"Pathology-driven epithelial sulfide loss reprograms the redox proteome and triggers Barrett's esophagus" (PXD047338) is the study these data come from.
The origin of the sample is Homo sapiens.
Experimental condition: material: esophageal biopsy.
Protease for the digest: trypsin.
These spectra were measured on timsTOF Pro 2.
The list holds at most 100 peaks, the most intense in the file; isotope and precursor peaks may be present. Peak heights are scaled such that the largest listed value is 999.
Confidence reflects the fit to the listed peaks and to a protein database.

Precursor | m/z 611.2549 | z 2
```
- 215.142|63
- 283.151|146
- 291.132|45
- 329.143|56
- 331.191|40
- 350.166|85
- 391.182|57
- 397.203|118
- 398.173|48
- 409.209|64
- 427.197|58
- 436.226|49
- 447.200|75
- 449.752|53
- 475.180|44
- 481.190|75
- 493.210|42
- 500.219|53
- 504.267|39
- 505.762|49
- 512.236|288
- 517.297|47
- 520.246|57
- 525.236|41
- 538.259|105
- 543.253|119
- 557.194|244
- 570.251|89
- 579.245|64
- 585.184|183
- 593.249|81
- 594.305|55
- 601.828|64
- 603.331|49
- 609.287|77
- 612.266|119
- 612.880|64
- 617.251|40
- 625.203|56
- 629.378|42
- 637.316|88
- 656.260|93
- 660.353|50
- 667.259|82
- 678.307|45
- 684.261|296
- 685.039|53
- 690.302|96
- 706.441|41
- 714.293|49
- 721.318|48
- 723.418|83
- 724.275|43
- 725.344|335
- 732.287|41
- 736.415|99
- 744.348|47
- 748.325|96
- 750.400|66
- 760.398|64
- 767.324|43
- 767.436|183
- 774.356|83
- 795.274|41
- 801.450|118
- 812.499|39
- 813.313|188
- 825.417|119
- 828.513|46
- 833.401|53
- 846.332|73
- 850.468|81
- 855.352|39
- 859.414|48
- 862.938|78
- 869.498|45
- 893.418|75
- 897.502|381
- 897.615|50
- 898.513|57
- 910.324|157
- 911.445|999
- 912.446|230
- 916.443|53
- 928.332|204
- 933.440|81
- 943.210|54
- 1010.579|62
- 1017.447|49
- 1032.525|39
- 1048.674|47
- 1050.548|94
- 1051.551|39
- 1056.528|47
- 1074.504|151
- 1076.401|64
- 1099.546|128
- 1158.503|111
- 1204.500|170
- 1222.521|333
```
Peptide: GM(+15.99)QDLVEDFK with an aluminium ion in place of three protons (+23.958 Da) (unlocalised) - high
Source protein: Keratin, type II cytoskeletal 6A (KRT6A, P02538)
Protein positions: 241-250
Protein's organism: Homo sapiens
Fragment matches: 409.209 y3, 500.219 y8-H2O^2, 520.246 y4-H2O, 538.259 y4, 557.194 a5, 585.184 b5, 637.316 y5, 684.261 b6, 750.400 y6, 813.313 b7, 910.324 b8-H2O, 928.332 b8, 1017.447 y8